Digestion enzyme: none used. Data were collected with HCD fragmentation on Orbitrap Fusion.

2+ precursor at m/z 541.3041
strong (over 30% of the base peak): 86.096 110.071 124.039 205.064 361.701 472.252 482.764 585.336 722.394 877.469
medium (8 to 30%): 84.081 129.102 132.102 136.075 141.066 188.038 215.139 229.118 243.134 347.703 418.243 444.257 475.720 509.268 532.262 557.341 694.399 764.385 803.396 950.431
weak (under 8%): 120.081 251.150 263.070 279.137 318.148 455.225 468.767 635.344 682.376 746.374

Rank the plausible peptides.
RVSELHLEV (confidence 0.99)

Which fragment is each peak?
472.25 -> b4+; 585.34 -> b5+; 722.39 -> b6+; 361.70 -> b6++; 418.24 -> b7++; 482.76 -> b8++; 229.12 -> y2-H2O+; 455.23 -> b4-NH3+; 444.26 -> a4+; 557.34 -> a5+; 694.40 -> a6+; 215.14 -> int. EL-CO; 243.13 -> int. EL; 251.15 -> int. LH; 86.10 -> imm(L/I); 110.07 -> imm(H)

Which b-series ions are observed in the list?
b4, b5, b6, b7 and b8.

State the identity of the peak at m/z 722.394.
m/z 722.394 is b6+: the first 6 residues (RVSELH), charge 1+.

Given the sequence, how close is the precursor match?
The theoretical value, m/z 541.3037, yields a relative error of +0.8 ppm.